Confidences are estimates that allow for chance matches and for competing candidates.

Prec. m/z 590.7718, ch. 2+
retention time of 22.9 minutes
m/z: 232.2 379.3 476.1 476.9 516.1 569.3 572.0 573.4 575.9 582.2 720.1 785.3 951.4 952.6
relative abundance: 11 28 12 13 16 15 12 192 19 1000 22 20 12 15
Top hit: QTAC[Carbamidomethyl]FGHFGR 0.99
Mods: carbamidomethylation on C4
Calculated mass: 1179.5244 Da
Precursor error: +4.0 ppm
Bonds covered: 4 of 9
Order not shown by the fragments: Q1-C4, G6-H7, G9-R10
Explained peaks:
232.2,y2
379.3,y3
573.4,y5
720.1,y6
582.2,parent-H2O++

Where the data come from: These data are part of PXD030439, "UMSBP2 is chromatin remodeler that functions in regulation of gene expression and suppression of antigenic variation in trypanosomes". Sample: Trypanosoma brucei. Sample details: material: cell lysate; treatment: affinity pull-down with TbUMSBP2 bait; extract: high-salt eluate, SDS-PAGE gel band, tryptic digest. Proteins were cut into peptides with trypsin. The fragmentation method was CID, and the measurements were made on LTQ Orbitrap. Low-resolution MS/MS; allow 0.5 m/z on fragment masses.